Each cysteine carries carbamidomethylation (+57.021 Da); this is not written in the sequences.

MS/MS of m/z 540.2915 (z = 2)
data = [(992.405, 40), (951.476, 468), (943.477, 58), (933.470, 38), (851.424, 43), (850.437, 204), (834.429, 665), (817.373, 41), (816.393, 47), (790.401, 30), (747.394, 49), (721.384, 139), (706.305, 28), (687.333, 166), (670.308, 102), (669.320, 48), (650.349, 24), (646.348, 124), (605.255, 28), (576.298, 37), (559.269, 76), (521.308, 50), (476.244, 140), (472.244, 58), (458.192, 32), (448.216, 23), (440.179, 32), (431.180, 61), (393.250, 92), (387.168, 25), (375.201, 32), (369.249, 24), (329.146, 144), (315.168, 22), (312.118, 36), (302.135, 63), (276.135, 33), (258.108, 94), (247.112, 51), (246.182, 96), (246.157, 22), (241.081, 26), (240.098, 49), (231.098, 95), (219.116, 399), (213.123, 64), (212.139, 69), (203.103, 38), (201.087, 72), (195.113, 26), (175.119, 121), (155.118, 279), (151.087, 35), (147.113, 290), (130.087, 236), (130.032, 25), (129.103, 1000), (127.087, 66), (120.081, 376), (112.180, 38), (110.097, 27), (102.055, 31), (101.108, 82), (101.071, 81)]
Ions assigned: [(147.113, "y1"), (246.182, "y2"), (393.250, "y3"), (521.308, "y4"), (650.349, "y5"), (721.384, "y6"), (850.437, "y7"), (951.476, "y8"), (476.244, "y8²⁺"), (559.269, "b5"), (687.333, "b6"), (933.470, "b8"), (129.103, "y1-H2O"), (130.087, "y1-NH3"), (212.139, "b2-H2O"), (213.123, "b2-NH3"), (669.320, "b6-H2O"), (670.308, "b6-NH3"), (816.393, "b7-H2O"), (817.373, "b7-NH3"), (101.108, "a1"), (201.087, "int(EA)"), (203.103, "int(TE-CO)"), (231.098, "int(TE)"), (240.098, "int(EQ-H2O)"), (258.108, "int(EQ)"), (276.135, "int(QF)"), (302.135, "int(TEA)"), (329.146, "int(AEQ)"), (375.201, "int(QFV)"), (431.180, "int(TEAE)"), (458.192, "int(EAEQ)"), (101.071, "imm. Q"), (102.055, "imm. E"), (120.081, "imm. F")]
Sequences that fit:
#1 KTEAEQFVK (99%)
Modifications: none; Calculated monoisotopic mass: 1078.5659 Da; Mass error: +2.4 ppm; Explained intensity: 66%; Protein match: Peptidase S9 prolyl oligopeptidase active sitedomain-containing protein (TPE_2272, S6A4T1); Residues: 211-219; Precursor neutral mass: 1078.568 Da

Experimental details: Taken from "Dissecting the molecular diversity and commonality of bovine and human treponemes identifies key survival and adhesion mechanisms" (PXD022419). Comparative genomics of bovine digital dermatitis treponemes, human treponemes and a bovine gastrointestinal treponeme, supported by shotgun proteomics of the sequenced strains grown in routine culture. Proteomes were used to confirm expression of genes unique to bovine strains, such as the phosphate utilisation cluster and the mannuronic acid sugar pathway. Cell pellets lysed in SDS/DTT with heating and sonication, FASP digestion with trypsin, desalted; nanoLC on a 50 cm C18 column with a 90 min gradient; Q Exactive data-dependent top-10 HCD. Recorded for this sample: organism: Treponema pedis; material: cell pellet. Protein cleavage by trypsin. Instrument of acquisition: Q Exactive.